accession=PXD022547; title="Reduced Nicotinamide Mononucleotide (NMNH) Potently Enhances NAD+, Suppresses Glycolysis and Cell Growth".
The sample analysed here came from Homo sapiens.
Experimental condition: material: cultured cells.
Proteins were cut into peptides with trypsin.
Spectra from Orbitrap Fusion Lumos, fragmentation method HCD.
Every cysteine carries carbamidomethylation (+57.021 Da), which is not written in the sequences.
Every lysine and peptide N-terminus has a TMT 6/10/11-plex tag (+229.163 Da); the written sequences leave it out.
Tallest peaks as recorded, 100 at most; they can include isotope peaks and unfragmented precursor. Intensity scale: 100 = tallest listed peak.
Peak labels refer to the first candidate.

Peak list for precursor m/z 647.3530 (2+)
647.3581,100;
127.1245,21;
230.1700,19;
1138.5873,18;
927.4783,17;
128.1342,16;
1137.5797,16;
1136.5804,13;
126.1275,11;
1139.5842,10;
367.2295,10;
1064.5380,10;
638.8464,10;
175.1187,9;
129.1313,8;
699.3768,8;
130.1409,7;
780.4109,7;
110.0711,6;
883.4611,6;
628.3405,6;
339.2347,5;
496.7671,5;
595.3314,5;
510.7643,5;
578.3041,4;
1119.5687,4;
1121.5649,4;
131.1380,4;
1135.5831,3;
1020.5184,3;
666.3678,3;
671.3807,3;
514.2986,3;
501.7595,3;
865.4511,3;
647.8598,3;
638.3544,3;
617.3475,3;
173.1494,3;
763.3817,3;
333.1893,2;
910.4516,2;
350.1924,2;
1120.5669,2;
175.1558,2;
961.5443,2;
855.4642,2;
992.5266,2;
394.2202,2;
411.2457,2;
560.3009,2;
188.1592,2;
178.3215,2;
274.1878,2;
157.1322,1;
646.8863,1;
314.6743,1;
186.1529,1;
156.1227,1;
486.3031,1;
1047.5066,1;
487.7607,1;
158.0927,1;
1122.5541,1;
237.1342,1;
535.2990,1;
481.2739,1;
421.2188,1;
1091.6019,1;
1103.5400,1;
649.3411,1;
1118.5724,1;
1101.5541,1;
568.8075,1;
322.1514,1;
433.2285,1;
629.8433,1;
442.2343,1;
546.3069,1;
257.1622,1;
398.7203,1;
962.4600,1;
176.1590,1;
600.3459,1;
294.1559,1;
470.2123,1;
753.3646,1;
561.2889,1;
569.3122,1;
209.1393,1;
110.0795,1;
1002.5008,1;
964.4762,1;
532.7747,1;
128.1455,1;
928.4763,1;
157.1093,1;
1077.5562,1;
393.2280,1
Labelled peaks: 110.07 [immonium H], 126.13 [reporter ion], 127.12 [reporter ion], 128.13 [reporter ion], 129.13 [reporter ion], 130.14 [reporter ion], 131.14 [reporter ion], 157.11 [y1-H2O], 158.09 [y1-NH3], 175.12 [y1], 209.14 [HV-CO internal], 230.17 [tag ion], 237.13 [HV internal], 257.16 [y2-NH3], 274.19 [y2], 322.15 [PSH internal], 339.23 [a1], 350.19 [b4++], 367.23 [b1], 394.22 [y3-NH3], 398.72 [b5++], 411.25 [y3], 421.22 [PSHV internal], 433.23 [b6-H2O++], 442.23 [b6++], 486.30 [a2], 501.76 [b7-H2O++], 510.76 [b7++], 514.30 [b2], 560.30 [b8++], 578.30 [y5-NH3], 595.33 [y5], 600.35 [a3], 628.34 [b3], 638.35 [prec-H2O++], 638.85 [prec-NH3++], 647.36 [prec++], 647.86 [prec++ iso1], 649.34 [y6-NH3], 666.37 [y6], 671.38 [a4], 699.38 [b4], 763.38 [y7-NH3], 780.41 [y7], 855.46 [a6], 865.45 [b6-H2O], 883.46 [b6], 910.45 [y8-NH3], 927.48 [y8], 928.48 [y8 iso1], 992.53 [a7], 1020.52 [b7]
Plausible peptides:
1) HFNAPSHVR (99%)
Modifications: only the fixed ones | Formula: C55[13C]4H89N18[15N]O14 | Monoisotopic mass: 1292.6941 Da | Error: -2.0 ppm | Intensity explained: 73% | Taxon: Homo sapiens | Neutral mass: 1292.691 Da | Order taken from the database: none